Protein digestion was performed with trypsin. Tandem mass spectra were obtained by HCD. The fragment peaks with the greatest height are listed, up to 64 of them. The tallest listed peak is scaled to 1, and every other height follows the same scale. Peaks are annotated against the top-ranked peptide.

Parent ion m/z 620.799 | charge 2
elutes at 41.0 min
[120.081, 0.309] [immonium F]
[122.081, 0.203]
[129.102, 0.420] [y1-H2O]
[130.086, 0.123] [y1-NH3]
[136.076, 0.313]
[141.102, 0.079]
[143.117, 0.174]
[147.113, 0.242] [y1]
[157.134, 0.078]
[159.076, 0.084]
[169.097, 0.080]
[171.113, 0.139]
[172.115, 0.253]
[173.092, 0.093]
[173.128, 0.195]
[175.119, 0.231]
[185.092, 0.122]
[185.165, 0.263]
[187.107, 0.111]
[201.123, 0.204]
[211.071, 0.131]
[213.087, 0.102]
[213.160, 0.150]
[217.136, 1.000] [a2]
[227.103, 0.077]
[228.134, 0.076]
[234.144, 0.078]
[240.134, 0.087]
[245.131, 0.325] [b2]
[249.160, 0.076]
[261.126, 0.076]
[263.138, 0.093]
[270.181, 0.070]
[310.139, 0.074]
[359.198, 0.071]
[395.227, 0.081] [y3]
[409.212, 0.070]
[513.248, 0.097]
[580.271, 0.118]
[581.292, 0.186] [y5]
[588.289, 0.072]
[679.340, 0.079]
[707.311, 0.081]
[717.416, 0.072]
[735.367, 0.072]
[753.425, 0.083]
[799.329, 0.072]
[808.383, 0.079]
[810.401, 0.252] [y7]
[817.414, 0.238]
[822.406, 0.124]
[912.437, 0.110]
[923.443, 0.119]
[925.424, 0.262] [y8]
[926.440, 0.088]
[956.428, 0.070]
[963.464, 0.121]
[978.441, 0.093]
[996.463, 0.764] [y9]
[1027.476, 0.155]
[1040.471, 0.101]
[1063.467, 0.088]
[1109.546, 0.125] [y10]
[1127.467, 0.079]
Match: MLADTQGEFTK - very strong, 99%
Molecular formula: C53H85N13O19S | Bonds covered: 7 of 10 | Precursor neutral mass: 1239.583 Da